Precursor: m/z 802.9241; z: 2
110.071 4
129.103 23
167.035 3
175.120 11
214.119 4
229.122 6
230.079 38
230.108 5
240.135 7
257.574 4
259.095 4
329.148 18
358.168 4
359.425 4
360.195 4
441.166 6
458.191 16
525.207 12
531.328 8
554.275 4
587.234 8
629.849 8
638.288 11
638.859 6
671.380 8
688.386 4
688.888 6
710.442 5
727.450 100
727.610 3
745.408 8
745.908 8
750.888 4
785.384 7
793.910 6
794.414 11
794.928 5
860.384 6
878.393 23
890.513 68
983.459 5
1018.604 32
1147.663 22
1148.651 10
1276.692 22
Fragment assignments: 727.450 y(7), 890.513 y(8), 230.079 b(2), 1018.604 y(9), 878.393 b(7), 1276.692 y(11), 1147.663 y(10), 329.148 b(3), 458.191 b(4), 794.414 prec-17^2, 175.120 y(1), 745.908 y(13)^2 13C, 745.408 y(13)^2, 531.328 y(5), 587.234 b(5), 629.849 y(11)-18^2, 441.166 b(4)-17, 860.384 b(7)-18, 638.859 y(11)^2, 793.910 prec-18^2, 688.888 y(12)^2 13C, 360.195 internal YPV, 259.095 internal EE, 214.119 internal NV, 688.386 y(12)^2
Peptide call: DNVEEKYPVGSIVR
How sure: confident
Elemental formula: C70H113N19O24
Precursor error: +8.1 ppm
Matched intensity: 77%
Bond coverage: 9 of 13
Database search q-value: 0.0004
Precursor neutral mass: 1603.834 Da
Order taken from the database: P8-V9, G10-V13

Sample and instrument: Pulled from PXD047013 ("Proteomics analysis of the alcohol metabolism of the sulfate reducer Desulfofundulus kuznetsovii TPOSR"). The biological material was derived from Desulfofundulus sp. TPOSR. Enzyme used for proteolysis: trypsin. Instrument and fragmentation method: Orbitrap Exploris 480, HCD.